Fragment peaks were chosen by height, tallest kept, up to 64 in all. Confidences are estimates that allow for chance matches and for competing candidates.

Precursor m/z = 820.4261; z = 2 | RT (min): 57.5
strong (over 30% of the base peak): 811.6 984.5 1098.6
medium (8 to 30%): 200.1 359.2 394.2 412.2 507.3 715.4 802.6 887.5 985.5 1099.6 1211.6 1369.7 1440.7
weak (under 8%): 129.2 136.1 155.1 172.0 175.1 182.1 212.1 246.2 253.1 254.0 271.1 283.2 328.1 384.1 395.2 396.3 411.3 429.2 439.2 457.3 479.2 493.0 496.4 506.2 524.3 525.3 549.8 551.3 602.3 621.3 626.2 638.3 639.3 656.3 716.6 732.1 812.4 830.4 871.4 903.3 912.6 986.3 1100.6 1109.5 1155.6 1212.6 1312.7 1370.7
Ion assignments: a2 172.0, y1 175.1, b2-H2O 182.1, b2 200.1, y2 246.2, b3-H2O 253.1, b3-NH3 254.0, b3 271.1, b4 328.1, y3 359.2, b5-H2O 411.3, b5-NH3 412.2, b5 429.2, y4-NH3 457.3, b6-H2O 524.3, y10++ 549.8, y5 602.3, b7-H2O 638.3, b7-NH3 639.3, b7 656.3, y6 715.4, y6 M+1 716.6, precursor-H2O++ 811.6, y7 830.4, y8 887.5, y9 984.5, y9 M+1 985.5, y10 1098.6, y10 M+1 1099.6, y11 1211.6, y11 M+1 1212.6, y12 1312.7, y13 1369.7, y13 M+1 1370.7, y14 1440.7
Call: QAAGTLNPGDLQDLAR (almost certain)
Elemental formula: C68H114N22O25 | Calculated mass: 1638.8325 Da | Intensity explained: 76% | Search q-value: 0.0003 | Observed mass: 1638.838 Da | Order not fixed by the main ion series: Q1-A2, Q12-D13

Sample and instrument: Proteins were proteolysed with trypsin. Instrument: Orbitrap Fusion (fragmentation by HCD). MS2 resolution: low (0.5 m/z tolerance).